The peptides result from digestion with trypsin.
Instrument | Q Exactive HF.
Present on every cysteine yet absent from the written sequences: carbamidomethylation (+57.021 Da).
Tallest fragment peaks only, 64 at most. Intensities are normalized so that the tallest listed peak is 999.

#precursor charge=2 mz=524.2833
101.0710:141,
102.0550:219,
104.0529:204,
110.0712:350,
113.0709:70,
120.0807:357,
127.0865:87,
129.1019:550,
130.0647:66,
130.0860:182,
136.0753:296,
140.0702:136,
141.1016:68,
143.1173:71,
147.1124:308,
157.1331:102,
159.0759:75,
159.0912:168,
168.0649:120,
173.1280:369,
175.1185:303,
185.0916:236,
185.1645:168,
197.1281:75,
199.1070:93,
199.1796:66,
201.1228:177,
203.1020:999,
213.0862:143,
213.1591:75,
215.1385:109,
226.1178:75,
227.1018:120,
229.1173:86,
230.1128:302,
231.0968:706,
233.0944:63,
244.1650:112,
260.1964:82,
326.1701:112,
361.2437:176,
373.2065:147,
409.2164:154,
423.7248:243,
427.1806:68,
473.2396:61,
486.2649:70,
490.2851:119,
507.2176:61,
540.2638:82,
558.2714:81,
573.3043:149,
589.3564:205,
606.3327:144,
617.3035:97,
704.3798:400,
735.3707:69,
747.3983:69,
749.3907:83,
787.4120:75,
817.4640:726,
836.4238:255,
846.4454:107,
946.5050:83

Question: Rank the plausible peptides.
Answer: TELDVETLK 0.99

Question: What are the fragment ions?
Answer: 203.1020: a(2), 817.4640: y(7), 231.0968: b(2), 129.1019: y(1)-H2O, 704.3798: y(6), 147.1124: y(1), 102.0550: immonium E, 589.3564: y(5), 130.0860: y(1)-NH3, 361.2437: y(3), 213.0862: b(2)-H2O, 490.2851: y(4), 326.1701: b(3)-H2O, 946.5050: y(8), 540.2638: b(5)-H2O, 260.1964: y(2), 558.2714: b(5)

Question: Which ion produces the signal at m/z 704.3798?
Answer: m/z 704.3798 is assigned as y(6), that is, the last 6 residues (DVETLK), charge 1+.

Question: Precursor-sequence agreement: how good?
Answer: A theoretical m/z of 524.2821 puts the error at +2.4 ppm.

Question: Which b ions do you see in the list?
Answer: b2 and b5.